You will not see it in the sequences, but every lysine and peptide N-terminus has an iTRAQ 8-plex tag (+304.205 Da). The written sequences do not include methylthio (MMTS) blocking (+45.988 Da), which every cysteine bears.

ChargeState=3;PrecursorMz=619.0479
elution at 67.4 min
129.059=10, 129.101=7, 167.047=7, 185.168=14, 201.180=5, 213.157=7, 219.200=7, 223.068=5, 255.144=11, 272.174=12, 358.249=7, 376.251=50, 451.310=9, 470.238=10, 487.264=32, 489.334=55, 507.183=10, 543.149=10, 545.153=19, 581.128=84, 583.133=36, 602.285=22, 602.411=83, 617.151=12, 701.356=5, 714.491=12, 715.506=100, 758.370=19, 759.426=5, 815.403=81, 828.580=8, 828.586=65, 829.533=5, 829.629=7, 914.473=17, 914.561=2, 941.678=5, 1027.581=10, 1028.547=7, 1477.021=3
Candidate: ALLLLLVGGVDQSPR (firm, 99%)
Precursor error: -1.4 ppm; Explained intensity: 65%; Bond coverage: 12 of 14; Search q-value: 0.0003; Protein: DNA replication licensing factor MCM7 (MCM7, P33993); Position in protein: 353-367; Organism: Homo sapiens; Measured neutral mass: 1854.122 Da
Annotation: y2-NH3 255.144 | y2 272.174 | b1 376.251 | y4-NH3 470.238 | y4 487.264 | b2 489.334 | y5 602.285 | b3 602.411 | y6 701.356 | b4 715.506 | y7 758.370 | y8 815.403 | b5 828.586 | y9 914.473 | b6 941.678

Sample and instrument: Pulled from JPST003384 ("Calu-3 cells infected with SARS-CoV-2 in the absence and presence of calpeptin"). Taxonomy: Homo sapiens. The proteins had been digested by trypsin. Recorded on TripleTOF 5600.